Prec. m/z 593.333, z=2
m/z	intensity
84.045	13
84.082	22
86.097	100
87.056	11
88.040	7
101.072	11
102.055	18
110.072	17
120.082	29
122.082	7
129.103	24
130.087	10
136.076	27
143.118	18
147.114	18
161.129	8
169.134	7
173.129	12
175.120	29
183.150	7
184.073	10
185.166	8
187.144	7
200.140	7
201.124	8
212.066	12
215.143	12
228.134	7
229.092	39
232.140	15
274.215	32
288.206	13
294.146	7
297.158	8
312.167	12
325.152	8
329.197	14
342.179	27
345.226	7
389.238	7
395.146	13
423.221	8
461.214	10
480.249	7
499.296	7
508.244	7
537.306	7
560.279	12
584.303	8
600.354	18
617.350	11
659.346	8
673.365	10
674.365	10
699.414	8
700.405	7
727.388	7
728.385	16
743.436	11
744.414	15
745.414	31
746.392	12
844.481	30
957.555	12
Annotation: none made
Top candidate: unknown

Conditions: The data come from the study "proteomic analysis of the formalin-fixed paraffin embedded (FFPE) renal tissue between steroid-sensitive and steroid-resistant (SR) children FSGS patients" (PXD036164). The sample derives from Homo sapiens. Recorded for this sample: material: kidney biopsy, formalin-fixed paraffin-embedded; clinical group: focal segmental glomerulosclerosis (children). The proteins were cleaved with trypsin. Mass spectrometer: Q Exactive HF. Fragmentation method: HCD.